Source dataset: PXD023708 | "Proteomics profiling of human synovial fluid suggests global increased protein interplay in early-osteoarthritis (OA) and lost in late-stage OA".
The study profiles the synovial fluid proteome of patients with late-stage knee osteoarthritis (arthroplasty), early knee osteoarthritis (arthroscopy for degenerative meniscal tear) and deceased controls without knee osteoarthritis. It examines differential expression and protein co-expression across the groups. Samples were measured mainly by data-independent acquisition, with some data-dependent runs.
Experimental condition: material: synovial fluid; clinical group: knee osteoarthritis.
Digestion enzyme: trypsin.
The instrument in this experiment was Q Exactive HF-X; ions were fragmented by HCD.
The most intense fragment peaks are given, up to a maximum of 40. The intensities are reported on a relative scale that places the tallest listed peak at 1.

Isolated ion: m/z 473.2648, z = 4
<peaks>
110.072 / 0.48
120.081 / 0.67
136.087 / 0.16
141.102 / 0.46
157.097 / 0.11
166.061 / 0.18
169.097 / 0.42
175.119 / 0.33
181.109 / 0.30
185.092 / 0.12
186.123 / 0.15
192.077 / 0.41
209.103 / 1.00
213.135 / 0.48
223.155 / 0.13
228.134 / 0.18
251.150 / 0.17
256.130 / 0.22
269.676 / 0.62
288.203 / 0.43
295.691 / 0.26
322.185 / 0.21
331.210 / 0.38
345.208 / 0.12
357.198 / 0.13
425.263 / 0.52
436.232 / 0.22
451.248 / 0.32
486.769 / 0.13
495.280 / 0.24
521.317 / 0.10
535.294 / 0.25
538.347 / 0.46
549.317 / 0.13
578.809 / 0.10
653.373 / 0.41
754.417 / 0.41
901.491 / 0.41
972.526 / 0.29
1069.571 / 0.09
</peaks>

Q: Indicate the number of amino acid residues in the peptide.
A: Peptide length = 16 residues.

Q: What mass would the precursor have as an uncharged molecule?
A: Computed: 1889.030 Da. Method: (m/z − 1.00728) × 4.

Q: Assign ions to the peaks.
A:
- y1, 175.12
- y2, 288.20
- y3, 425.26
- y3^2, 213.14
- y4, 538.35
- y4^2, 269.68
- y5, 653.37
- y6, 754.42
- y7, 901.49
- y7^2, 451.25
- y8, 972.53
- y8^2, 486.77
- y9, 1069.57
- y9^2, 535.29
- y9^3, 357.20
- y10^2, 578.81
- b2, 209.10
- b3, 322.19
- b4, 436.23
- b5, 549.32
- b9^2, 495.28
- y4-NH3, 521.32
- a2, 181.11
- int(PA-CO), 141.10
- int(SP-CO), 157.10
- int(PA), 169.10
- int(SP), 185.09
- int(HL-CO), 223.16
- int(LN), 228.13
- int(HL), 251.15
- int(SPA), 256.13
- imm(H), 110.07
- imm(F), 120.08

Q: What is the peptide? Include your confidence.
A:
  AHLNIK(+57.02)SPAFTDLHLR [0.90]

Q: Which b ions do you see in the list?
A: b2, b3, b4, b5 and b9.

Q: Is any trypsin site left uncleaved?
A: No missed sites.

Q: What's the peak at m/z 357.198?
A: m/z 357.198 is labelled y9^3, which refers to the last 9 residues (PAFTDLHLR), charge 3+.